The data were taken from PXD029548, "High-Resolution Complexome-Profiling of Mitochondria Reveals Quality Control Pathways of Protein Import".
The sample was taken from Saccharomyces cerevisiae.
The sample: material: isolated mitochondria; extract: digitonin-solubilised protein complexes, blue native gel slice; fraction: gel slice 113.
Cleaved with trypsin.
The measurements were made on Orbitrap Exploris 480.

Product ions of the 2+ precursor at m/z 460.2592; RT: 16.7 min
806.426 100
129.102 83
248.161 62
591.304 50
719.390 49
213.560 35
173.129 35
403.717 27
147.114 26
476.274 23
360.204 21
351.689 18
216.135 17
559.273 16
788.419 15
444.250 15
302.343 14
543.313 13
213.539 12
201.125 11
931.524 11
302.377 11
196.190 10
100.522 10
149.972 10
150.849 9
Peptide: ISKDVETK
Match probability: 99%
Other possibilities: none found
PTMs: none
Calculated mass: 918.5022 Da
Bonds covered: 7 of 7
Taxon: Saccharomyces cerevisiae
Neutral mass: 918.504 Da
Interpreted peaks: y1-18 at 129.102 | y1 at 147.114 | a2 at 173.129 | b2 at 201.125 | int. SK at 216.135 | y2 at 248.161 | y6-17^2 at 351.689 | y6^2 at 360.204 | y7^2 at 403.717 | b4 at 444.250 | y4 at 476.274 | b5 at 543.313 | y5 at 591.304 | y6 at 719.390 | y7-18 at 788.419 | y7 at 806.426